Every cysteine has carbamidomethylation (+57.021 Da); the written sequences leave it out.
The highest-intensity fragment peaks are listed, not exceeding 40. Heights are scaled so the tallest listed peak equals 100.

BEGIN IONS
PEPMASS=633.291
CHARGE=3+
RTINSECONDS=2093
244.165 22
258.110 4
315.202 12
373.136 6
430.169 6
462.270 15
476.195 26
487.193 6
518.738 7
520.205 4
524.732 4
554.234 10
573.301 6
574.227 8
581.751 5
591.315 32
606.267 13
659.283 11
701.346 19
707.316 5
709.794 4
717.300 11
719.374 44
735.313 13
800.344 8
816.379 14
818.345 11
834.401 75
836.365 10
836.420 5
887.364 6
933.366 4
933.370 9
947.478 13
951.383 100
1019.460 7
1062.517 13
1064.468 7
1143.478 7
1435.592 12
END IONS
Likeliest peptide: YEHGFTTDIDQEFAPK (secure, 99%)
Modified residues: none
Molecular formula: C86H120N20O29
Calculated mass: 1896.8530 Da
Matched intensity: 79%
Protein: ABC transporter-associated protein SufB (sufB, A0A0H3C9H3)
Position in protein: 17-32
Species: Caulobacter vibrioides
Observed mass: 1896.851 Da
Order not fixed by the main ion series: Y1-H3, F5-T6, P15-K16
Assignments:
- 244.165: y2
- 315.202: y3
- 462.270: y4
- 591.315: y5
- 719.374: y6
- 834.401: y7
- 947.478: y8
- 1062.517: y9
- 430.169: b3
- 487.193: b4
- 735.313: b6
- 836.365: b7
- 951.383: b8
- 476.195: b8++
- 1064.468: b9
- 573.301: y5-H2O
- 816.379: y7-H2O
- 717.300: b6-H2O
- 818.345: b7-H2O
- 933.370: b8-H2O
- 709.794: b12-H2O++
- 707.316: a6
- 258.110: internal-QE
- 373.136: internal-DQE
- 520.205: internal-DQEF

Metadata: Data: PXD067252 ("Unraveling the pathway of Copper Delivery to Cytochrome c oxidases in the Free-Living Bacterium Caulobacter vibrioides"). Source organism: Caulobacter vibrioides NA1000. The sample: strain: NA1000; material: whole cells. Proteins were digested with trypsin. The spectra were recorded on timsTOF Pro.